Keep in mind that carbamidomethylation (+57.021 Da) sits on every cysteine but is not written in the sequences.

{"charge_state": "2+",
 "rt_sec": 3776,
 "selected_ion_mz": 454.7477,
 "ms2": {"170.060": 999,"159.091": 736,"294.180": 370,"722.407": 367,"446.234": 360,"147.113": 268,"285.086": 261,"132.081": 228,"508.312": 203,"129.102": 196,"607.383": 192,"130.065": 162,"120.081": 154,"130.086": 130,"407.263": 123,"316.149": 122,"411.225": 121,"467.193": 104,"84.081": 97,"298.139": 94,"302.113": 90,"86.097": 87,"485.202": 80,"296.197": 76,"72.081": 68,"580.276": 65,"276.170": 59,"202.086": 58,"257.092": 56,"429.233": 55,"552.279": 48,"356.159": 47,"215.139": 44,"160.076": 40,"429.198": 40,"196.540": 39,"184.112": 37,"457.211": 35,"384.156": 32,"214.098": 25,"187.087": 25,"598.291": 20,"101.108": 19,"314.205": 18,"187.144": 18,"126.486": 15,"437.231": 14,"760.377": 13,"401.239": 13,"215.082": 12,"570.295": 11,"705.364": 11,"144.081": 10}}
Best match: WDVTLFK [0.99]
Modified residues: none; Error: +0.5 ppm; Intensity explained: 60%; Cleavages seen: 6 of 6; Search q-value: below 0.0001; From protein: 1,3-beta-glucanosyltransferase (SMACR_05105, A0A8S8ZMX4); Organism: Sordaria macrospora; Observed mass: 907.481 Da; Stretches of unproven order: none
What each peak is:
147.113 → y1
294.180 → y2
407.263 → y3
508.312 → y4
607.383 → y5
722.407 → y6
302.113 → b2
129.102 → y1-H2O
130.086 → y1-NH3
276.170 → y2-H2O
446.234 → p-NH3²⁺
187.144 → int(TL-CO)
215.139 → int(TL)
296.197 → int(VTL-H2O)
298.139 → int(DVT-H2O)
314.205 → int(VTL)
316.149 → int(DVT)
429.233 → int(DVTL)
72.081 → V immonium
84.081 → K-NH3 immonium
86.097 → L/I immonium
101.108 → K immonium
120.081 → F immonium
159.091 → W immonium

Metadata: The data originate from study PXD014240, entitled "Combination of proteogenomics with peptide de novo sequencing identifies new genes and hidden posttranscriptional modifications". Material from Sordaria macrospora was analysed. Sample conditions: strain: R19027 (wild type); genotype: wild type; genome: PRJNA391581; material: mycelium; time: 7 days; medium: BMM liquid medium; method: trypsin digestion, pH 8. The digest was prepared with trypsin.